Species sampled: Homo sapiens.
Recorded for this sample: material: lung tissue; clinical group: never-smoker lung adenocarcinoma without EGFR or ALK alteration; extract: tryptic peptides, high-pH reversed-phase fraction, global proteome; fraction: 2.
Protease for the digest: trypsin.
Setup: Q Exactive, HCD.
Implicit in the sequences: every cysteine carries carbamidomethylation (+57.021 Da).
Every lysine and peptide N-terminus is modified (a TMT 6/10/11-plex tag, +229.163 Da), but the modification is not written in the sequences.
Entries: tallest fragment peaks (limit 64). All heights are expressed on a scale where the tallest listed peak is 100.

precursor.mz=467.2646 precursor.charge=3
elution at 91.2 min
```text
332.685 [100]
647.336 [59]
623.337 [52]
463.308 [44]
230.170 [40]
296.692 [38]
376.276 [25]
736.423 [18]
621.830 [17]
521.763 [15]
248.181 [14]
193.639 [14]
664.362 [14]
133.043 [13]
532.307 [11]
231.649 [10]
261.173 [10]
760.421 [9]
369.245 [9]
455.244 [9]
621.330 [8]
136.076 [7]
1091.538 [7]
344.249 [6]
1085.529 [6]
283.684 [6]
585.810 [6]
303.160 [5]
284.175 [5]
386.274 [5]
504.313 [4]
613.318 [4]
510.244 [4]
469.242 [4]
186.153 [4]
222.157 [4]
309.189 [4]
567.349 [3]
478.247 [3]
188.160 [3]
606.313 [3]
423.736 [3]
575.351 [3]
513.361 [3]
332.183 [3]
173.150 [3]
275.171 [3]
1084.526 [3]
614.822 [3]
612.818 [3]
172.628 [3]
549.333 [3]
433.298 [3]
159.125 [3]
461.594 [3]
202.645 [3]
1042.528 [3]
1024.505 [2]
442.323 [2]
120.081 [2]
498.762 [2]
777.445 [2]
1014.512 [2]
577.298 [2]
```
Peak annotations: y1 +K = 376.276; y2 +S = 463.308; y3 +C = 623.337; y4 +I = 736.423; y6 +YD = 1014.512; b1 +R = 386.274; b1^2+ = 193.639; b2 +Y = 549.333; b2^2+ = 275.171; b3 +D = 664.362; b3^2+ = 332.685; b4 +I = 777.445; b5^2+ +C = 469.242; b6 +S = 1024.505; y3-17 = 606.313; b2-17 = 532.307; b3-17 = 647.336; b4-17 = 760.421; immonium C(cam) = 133.043; immonium Y = 136.076; cleaved tag = 230.170
Assignment: RYDICSK (0.99)
Molecular formula: C55[13C]8H104N14[15N]2O17S
Monoisotopic mass: 1398.7695 Da
Intensity explained: 63%
Bond coverage: 6 of 6
Protein: E3 ubiquitin-protein ligase DTX3L (DTX3L, Q8TDB6)
Residues: 402-408
Species: Homo sapiens
Observed mass: 1398.772 Da
Stretches of unproven order: none